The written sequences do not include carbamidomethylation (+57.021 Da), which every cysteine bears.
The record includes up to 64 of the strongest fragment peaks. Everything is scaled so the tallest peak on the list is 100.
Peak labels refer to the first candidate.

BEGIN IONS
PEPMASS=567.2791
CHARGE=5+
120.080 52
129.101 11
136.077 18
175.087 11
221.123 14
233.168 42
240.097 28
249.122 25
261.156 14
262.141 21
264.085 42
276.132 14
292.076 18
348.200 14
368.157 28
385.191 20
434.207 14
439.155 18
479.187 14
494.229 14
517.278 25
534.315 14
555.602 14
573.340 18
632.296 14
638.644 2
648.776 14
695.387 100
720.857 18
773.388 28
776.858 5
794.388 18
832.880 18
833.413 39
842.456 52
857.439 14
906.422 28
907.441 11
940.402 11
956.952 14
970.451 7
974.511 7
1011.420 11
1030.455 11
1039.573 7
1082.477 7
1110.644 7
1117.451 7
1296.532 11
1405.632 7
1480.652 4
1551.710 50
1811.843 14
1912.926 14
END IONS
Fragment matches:
- F immonium, 120.08
- y1-H2O, 129.10
- a2, 233.17
- b2, 261.16
- y2, 262.14
- internal DAHD, 439.16
- y12^3, 494.23
- b4, 517.28
- y14^3, 555.60
- y10^2, 648.78
- b6, 773.39
- y14^2, 832.88
- y15^2, 906.42
- y16^2, 956.95
- y8, 1030.46
- y10, 1296.53
- y12, 1480.65
- y13, 1551.71
- y15, 1811.84
- y16, 1912.93
Ranking:
1. LFQQQQFTFIAALEHCREDAHDK, probability 90%
Chemical formula: C125H186N36O38S; Monoisotopic mass: 2831.3449 Da; Precursor mass error: +5.0 ppm; Backbone bonds with an ion: 11 of 22; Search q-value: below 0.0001; Neutral mass: 2831.359 Da

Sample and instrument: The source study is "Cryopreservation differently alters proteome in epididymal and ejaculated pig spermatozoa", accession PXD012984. Organism: Sus scrofa domesticus. The sample: material: spermatozoa. Proteins were proteolysed with trypsin. Data were collected on TripleTOF 5600.